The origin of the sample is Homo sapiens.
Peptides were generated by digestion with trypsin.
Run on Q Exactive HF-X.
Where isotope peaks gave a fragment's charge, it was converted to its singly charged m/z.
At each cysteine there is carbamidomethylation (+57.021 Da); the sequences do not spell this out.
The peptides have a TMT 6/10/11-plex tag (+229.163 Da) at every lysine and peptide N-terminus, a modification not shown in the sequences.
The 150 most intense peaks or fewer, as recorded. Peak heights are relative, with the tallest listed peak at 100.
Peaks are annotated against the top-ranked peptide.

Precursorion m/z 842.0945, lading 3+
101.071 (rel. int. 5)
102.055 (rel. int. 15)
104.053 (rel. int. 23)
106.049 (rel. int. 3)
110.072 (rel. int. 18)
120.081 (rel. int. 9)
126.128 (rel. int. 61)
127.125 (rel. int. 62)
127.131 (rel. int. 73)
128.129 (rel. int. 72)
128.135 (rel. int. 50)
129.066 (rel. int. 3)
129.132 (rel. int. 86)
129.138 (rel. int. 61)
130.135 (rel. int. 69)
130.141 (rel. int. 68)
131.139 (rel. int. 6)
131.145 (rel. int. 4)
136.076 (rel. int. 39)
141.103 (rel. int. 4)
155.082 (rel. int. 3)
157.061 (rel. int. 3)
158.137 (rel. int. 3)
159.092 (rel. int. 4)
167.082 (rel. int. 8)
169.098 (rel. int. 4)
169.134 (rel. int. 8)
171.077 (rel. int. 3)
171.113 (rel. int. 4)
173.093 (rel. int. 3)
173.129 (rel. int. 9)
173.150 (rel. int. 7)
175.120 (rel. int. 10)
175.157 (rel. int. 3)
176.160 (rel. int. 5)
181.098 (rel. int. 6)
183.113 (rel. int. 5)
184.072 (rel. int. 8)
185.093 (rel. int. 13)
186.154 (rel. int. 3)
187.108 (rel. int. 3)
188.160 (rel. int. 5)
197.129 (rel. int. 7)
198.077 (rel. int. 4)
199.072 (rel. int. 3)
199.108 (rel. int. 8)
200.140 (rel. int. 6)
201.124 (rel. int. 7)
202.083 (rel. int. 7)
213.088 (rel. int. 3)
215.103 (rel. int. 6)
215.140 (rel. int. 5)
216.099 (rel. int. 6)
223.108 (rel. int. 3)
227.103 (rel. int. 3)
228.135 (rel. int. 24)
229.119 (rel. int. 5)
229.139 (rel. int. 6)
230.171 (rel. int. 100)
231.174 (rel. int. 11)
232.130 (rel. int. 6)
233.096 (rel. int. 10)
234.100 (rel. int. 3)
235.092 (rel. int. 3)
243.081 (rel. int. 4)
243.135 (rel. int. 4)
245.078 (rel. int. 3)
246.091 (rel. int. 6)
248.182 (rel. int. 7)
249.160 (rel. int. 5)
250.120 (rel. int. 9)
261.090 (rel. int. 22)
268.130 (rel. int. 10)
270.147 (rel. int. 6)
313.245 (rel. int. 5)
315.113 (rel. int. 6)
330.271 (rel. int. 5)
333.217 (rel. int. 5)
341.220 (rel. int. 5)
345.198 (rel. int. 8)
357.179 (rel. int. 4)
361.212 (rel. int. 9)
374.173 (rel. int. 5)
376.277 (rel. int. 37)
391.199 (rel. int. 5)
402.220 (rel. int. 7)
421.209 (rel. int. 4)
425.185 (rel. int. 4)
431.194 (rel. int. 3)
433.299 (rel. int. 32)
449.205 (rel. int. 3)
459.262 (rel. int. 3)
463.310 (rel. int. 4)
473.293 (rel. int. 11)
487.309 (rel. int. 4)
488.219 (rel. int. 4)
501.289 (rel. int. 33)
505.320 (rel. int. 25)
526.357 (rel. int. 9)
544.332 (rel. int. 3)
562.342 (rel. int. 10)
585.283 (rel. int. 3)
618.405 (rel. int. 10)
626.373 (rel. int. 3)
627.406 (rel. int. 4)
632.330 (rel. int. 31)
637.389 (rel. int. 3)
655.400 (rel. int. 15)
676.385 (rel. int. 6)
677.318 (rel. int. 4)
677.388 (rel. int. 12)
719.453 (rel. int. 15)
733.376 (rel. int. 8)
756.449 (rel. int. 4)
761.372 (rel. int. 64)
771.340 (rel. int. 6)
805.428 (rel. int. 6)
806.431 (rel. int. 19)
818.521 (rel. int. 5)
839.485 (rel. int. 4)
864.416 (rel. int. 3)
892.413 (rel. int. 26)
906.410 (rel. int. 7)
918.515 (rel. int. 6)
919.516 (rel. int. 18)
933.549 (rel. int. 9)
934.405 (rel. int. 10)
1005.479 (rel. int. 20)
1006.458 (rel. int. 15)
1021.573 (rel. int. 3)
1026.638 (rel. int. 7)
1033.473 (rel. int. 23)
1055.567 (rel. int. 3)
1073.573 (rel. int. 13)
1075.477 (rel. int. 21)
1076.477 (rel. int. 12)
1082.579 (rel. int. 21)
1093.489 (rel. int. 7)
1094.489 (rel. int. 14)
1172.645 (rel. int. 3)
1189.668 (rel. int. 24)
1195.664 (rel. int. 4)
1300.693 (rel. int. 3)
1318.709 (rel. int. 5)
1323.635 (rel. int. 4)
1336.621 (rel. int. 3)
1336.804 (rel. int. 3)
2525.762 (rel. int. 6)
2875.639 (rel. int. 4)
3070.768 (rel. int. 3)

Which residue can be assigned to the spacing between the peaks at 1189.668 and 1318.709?
The match is glutamate (E): gap 129.041, residue mass 129.043.

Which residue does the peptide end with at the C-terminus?
V = valine.

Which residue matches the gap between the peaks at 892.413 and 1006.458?
The residue matching the gap of 114.045 is asparagine (N), residue mass 114.043.

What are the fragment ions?
232.130 → y2
1021.573 → y7
1189.668 → y9
1318.709 → y10
345.198 → b1
402.220 → b2
501.289 → b3
632.330 → b4
761.372 → b5
892.413 → b6
1006.458 → b7
1093.489 → b8
215.103 → y2-NH3
1172.645 → y9-NH3
1300.693 → y10-H2O
1075.477 → b8-H2O
473.293 → a3
733.376 → a5
864.416 → a6
526.357 → internal PAK
655.400 → internal EPAK
756.449 → internal PAKET
102.055 → imm E
104.053 → imm M
230.171 → tag ion
126.128 → reporter
127.125 → reporter
127.131 → reporter
128.129 → reporter
128.135 → reporter
129.132 → reporter
129.138 → reporter
130.135 → reporter
130.141 → reporter
131.139 → reporter
131.145 → reporter
231.174 → tag ion M+1
1076.477 → b8-H2O M+1

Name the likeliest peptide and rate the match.
DGVMEMNSIEPAKETTTNV, 99%

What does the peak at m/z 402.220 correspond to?
What appears at m/z 402.220 is b2, namely the first 2 residues (DG), charge 1+.

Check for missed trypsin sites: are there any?
1, C-terminal to K13.

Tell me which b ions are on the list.
b1, b2, b3, b4, b5, b6, b7 and b8.

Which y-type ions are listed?
y2, y7, y9 and y10.